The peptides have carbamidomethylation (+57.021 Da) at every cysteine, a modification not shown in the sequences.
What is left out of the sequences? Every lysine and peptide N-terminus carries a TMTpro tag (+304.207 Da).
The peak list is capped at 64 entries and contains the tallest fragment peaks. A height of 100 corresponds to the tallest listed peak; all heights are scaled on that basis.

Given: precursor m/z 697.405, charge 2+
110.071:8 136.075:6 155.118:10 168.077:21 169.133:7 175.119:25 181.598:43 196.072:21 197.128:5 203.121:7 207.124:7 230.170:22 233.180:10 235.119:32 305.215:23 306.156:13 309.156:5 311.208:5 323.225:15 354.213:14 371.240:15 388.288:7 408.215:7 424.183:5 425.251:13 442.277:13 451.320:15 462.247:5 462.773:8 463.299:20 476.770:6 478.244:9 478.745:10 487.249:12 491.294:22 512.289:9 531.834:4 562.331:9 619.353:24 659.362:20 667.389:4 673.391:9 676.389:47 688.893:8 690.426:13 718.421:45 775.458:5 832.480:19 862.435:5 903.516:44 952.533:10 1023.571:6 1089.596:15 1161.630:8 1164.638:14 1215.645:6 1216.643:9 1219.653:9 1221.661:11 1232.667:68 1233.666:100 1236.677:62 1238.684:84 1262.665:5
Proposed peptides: {"WAGVPHAPVR": 0.99}
Modifications: only the fixed ones
Intensity explained: 38%
Order not shown by the fragments: P5-H6, P8-V9
Interpreted peaks: 175.119 = y1 +R | 371.240 = y3 +PV | 442.277 = y4 +A | 676.389 = y6 +PH | 775.458 = y7 +V | 832.480 = y8 +G | 903.516 = y9 +A | 491.294 = b1 +W | 562.331 = b2 +A | 619.353 = b3 +G | 718.421 = b4 +V | 952.533 = b6 +PH | 476.770 = b6^2 | 1023.571 = b7 +A | 512.289 = b7^2 | 354.213 = y3-NH3 | 425.251 = y4-NH3 | 659.362 = y6-NH3 | 463.299 = a1 | 690.426 = a4 | 688.893 = precursor-NH3^2 | 306.156 = int. PHA | 110.071 = imm. H | 305.215 = intact tag

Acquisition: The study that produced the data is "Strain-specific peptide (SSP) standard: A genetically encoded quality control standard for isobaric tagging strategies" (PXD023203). Sample from Mus musculus. Conditions of this sample: material: liver; mixed channels: liver from 8 mouse strains (129S1/SvImJ, A/J, C57BL/6J, CAST/EiJ, NOD/ShiLtJ, NZO/HlLtJ, PWK/PhJ, WSB/EiJ). Peptides were generated by digestion with trypsin. MS instrument: Orbitrap Eclipse | fragmentation: HCD.